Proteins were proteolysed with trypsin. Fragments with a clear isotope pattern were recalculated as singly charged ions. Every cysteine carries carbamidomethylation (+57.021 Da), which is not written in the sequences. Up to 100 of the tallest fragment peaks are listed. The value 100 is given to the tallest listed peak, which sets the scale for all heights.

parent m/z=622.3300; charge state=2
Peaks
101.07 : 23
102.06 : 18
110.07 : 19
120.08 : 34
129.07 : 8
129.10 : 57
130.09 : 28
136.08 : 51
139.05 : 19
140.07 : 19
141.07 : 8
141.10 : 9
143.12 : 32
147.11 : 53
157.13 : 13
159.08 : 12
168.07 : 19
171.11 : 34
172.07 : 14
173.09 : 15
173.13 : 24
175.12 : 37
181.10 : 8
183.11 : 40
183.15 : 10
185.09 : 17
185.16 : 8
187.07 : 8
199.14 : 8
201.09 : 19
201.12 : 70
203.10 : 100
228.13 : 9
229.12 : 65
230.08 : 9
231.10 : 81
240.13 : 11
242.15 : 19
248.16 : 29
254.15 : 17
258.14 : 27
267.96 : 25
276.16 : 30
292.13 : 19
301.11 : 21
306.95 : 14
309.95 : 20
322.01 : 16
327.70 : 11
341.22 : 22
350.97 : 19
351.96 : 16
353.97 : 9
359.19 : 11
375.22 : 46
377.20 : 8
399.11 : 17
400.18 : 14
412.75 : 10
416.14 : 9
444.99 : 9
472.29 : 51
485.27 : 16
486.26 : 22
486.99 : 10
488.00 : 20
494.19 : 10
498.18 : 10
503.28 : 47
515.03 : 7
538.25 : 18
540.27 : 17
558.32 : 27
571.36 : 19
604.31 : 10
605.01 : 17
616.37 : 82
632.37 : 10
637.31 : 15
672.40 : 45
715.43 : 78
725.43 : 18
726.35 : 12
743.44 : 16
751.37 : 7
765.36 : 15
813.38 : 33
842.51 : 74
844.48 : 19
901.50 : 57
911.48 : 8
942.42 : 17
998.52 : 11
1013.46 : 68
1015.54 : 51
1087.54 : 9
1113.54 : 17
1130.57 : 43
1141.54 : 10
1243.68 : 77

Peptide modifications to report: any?
No modifications to list.

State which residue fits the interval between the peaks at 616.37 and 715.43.
The separation is 99.06, consistent with valine (V) at residue mass 99.07.

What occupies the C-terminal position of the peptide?
Lysine, i.e. K.

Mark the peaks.
y1 147.11, y2 276.16, y3 375.22, y4 503.28, y5 616.37, y6 715.43, y7 844.48, y8 901.50, y9 1015.54, y10 1130.57, b2 229.12, b4 400.18, y1-H2O 129.10, y1-NH3 130.09, y2-H2O 258.14, y4-H2O 485.27, y4-NH3 486.26, y9-NH3 998.52, y10-NH3 1113.54, a2 201.12, internal-NGE 301.11, internal-VIQ 341.22, internal-DNGE 416.14, immonium Q 101.07, immonium E 102.06

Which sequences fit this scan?
LDNGEVIQVEK - 99%

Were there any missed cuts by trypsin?
No.

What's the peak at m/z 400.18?
That peak, m/z 400.18, is b4: the first 4 residues (LDNG), charge 1+.

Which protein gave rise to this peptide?
UBP1-associated proteins 1C (LOC104233718, A0A1U7X3M1, Nicotiana sylvestris), residues 198 to 208.

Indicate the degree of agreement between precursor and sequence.
The calculated m/z equals 622.3301; accordingly, the error equals -0.1 ppm.